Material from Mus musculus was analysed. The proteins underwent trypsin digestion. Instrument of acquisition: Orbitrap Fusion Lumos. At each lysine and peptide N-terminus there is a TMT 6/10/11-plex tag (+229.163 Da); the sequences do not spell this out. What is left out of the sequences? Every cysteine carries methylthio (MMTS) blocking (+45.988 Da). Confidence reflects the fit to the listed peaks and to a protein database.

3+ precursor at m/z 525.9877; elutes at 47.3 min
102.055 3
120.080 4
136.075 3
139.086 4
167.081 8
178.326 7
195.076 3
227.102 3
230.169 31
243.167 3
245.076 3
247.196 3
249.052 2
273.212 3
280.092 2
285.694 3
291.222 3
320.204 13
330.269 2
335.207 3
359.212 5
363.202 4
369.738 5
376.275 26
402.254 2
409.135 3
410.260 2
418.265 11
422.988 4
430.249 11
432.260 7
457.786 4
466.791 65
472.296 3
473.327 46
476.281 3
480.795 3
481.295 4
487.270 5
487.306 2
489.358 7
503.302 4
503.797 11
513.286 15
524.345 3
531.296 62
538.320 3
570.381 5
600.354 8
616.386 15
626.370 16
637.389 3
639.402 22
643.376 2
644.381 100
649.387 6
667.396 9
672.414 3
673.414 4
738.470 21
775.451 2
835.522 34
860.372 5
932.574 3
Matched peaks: 376.28 y1+; 473.33 y2+; 570.38 y3+; 285.69 y3++; 639.40 y4+; 320.20 y4++; 738.47 y5+; 369.74 y5++; 835.52 y6+; 418.27 y6++; 932.57 y7+; 466.79 y7++; 359.21 b1+; 430.25 b2+; 531.30 b3+; 644.38 b4+; 457.79 y7-H2O++; 513.29 b3-H2O+; 626.37 b4-H2O+; 402.25 a2+; 503.30 a3+; 616.39 a4+; 139.09 internal S[Dehydrated]P-CO; 167.08 internal S[Dehydrated]P; 363.20 internal PPVS[Dehydrated]; 102.06 imm E; 230.17 tag ion
Sequence: EATLPPVS[Dehydrated]PPK
Probability: 90%
Modifications: dehydration on S8
Molecular formula: C68[13C]8H124N14[15N]2O19
Monoisotopic mass: 1574.9438 Da
Matched intensity: 79%
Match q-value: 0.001
Organism: Mus musculus
Order not shown by the fragments: none